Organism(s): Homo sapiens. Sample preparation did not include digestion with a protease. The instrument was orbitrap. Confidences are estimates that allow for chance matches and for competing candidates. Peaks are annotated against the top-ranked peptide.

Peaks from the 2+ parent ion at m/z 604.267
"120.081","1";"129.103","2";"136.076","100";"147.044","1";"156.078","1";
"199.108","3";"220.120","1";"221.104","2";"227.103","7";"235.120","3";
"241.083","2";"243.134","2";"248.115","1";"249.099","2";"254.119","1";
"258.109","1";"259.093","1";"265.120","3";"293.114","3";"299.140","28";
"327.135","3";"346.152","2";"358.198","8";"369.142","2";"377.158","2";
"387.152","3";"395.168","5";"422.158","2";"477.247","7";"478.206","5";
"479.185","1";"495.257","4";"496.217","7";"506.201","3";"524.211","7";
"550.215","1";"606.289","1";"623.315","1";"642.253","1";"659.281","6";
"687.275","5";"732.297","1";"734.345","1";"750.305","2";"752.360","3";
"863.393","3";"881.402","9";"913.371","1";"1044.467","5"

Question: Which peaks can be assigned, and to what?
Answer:
y3	358.198
y4	495.257
y5	623.315
y6	752.360
y7	881.402
y8	1044.467
b2	327.135
y2-H2O	243.134
y4-H2O	477.247
y5-NH3	606.289
y6-H2O	734.345
y7-H2O	863.393
a2	299.140
PE-CO internal	199.108
PE internal	227.103
HP internal	235.120
EE-H2O internal	241.083
EQ internal	258.109
EE internal	259.093
YE-CO internal	265.120
YE internal	293.114
EEQ-H2O internal	369.142
EQH-H2O internal	377.158
EEQ internal	387.152
EQH internal	395.168
YEE internal	422.158
EEQH internal	524.211
YEEQ internal	550.215
immonium Y	136.076

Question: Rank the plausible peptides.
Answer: YYEEQHPEL, probability 0.99